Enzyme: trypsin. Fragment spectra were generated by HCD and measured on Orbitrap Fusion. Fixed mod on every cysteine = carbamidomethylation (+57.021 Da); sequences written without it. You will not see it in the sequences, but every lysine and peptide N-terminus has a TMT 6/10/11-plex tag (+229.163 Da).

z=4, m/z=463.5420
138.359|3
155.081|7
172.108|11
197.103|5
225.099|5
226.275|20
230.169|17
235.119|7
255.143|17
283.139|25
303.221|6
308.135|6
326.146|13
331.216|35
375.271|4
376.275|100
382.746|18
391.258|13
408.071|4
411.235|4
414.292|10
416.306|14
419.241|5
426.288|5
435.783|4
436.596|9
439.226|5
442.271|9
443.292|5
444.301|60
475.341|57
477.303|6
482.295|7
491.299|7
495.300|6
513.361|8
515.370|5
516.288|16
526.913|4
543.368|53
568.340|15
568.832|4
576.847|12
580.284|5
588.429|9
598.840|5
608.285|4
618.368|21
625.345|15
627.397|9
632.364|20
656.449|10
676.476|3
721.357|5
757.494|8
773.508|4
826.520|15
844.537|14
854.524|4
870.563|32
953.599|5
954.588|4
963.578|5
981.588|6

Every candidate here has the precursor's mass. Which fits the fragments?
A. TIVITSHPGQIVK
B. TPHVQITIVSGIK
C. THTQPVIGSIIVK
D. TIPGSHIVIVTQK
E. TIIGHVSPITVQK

A

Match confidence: 0.99
Annotated peaks:
155.081: int PG
197.103: int SH-CO
225.099: int SH
230.169: tag ion
235.119: int HP
283.139: int PGQ
303.221: a1
308.135: int TSH-H2O
326.146: int TSH
331.216: b1
376.275: y1
416.306: a2
426.288: b2-H2O
435.783: y6(2+)
439.226: int ITSH
444.301: b2
475.341: y2
482.295: b7-H2O(2+)
491.299: b7(2+)
515.370: a3
543.368: b3
568.340: b9(2+)
588.429: y3
632.364: b10(2+)
656.449: b4
757.494: b5
773.508: y5
826.520: b6-H2O
844.537: b6
870.563: y6
953.599: a7
963.578: b7-H2O
981.588: b7